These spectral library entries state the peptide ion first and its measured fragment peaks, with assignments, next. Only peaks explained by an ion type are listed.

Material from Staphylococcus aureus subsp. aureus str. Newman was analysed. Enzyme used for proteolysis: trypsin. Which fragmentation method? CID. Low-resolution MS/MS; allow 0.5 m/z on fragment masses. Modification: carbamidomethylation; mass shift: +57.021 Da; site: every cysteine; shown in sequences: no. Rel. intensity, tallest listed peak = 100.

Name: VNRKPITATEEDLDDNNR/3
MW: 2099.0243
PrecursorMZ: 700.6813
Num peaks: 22
403.3 20 y(3)
441.0 30 b(8)^2
482.5 19 b(9)-18^2
498.3 27 b(4)
518.2 58 y(4)
555.9 63 b(10)^2
620.5 88 b(11)^2
633.3 92 y(5)
634.4 20 y(5) isotope
678.1 100 b(12)^2
708.5 25 b(6)
734.7 65 b(13)^2
746.4 64 y(6)
747.4 26 y(6) isotope
791.8 59 b(14)^2
802.0 36 y(14)^2
849.6 52 b(15)^2
861.4 75 y(7)
862.5 40 y(7) isotope
990.4 91 y(8)
991.5 32 y(8) isotope
1119.6 40 y(9)
Reliability: 99%

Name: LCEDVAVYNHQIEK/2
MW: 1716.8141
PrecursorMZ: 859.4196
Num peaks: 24
518.3 13 b(4)
589.2 11 a(5)
617.3 13 b(5)
654.4 15 y(5)
688.3 18 b(6)
723.0 14 y(12)^2
768.3 33 y(6)
787.5 16 b(7)
803.1 27 y(13)^2
850.3 17 parent-18^2
914.6 12 y(7)-17
931.5 100 y(7)
1030.5 62 y(8)
1031.7 14 y(8) isotope
1084.6 10 y(9)-17
1101.7 91 y(9)
1102.6 30 y(9) isotope
1200.7 18 y(10)
1201.7 13 y(10) isotope
1315.8 10 y(11)
1329.7 16 b(11)
1442.7 15 b(12)
1444.8 13 y(12)
1571.8 9 b(13)
Reliability: 90%

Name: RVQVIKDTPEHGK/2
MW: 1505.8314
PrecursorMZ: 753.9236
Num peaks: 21
323.2 6 y(3)-18
341.2 17 y(3)
470.4 6 y(4)
567.3 13 y(5)
568.5 13 a(5)
596.4 6 b(5)
650.4 14 y(6)-18
652.6 65 b(11)^2
668.4 59 y(6)
669.4 14 y(6) isotope
681.1 49 b(12)^2
724.6 16 b(6)
725.6 9 b(6) isotope
745.1 100 parent-18^2
783.5 8 y(7)
839.6 96 b(7)
840.5 31 b(7) isotope
911.5 6 y(8)
940.7 19 b(8)
1166.7 33 b(10)
1167.8 11 b(10) isotope
Reliability: 99%

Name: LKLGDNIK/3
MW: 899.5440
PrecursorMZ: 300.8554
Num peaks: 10
129.0 13 y(1)-18
147.1 2 y(1)
243.2 8 y(2)-17
260.3 5 y(2)
330.2 25 y(6)^2
374.3 6 y(3)
394.3 100 y(7)^2
412.4 2 b(4)
489.3 3 y(4)
546.4 5 y(5)
Reliability: 99%

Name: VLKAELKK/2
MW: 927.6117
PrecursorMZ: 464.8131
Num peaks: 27
147.1 7 y(1)
185.1 14 a(2)
213.2 8 b(2)
341.3 4 b(3)
350.0 17 y(6)-18^2
358.8 41 y(6)^2
370.4 2 y(3)-18
388.3 10 y(3)
391.7 2 b(7)^2
406.3 6 y(7)-18^2
412.3 5 b(4)
415.3 23 y(7)^2
455.9 100 parent-18^2
517.3 6 y(4)
541.3 12 b(5)
542.4 2 b(5) isotope
570.4 12 y(5)-18
588.4 39 y(5)
589.4 6 y(5) isotope
654.5 13 b(6)
655.5 2 b(6) isotope
698.5 5 y(6)-18
716.5 53 y(6)
717.5 9 y(6) isotope
782.5 34 b(7)
783.5 7 b(7) isotope
829.5 4 y(7)
Reliability: 99%

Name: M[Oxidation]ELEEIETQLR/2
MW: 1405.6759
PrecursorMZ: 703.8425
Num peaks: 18
277.1 14 b(2)
288.3 12 y(2)
390.3 36 b(3)
416.4 12 y(3)
517.4 36 y(4)
519.2 19 b(4)
630.4 14 y(10)^2 or b(5)-18
646.4 100 y(5)
648.4 23 b(5)
694.6 98 parent-18^2
759.5 50 y(6)
760.7 12 y(6) isotope
761.5 29 b(6)
888.6 69 y(7)
890.6 12 b(7)
1017.6 88 y(8)
1130.7 37 y(9)
1232.7 21 b(10)
Reliability: 99%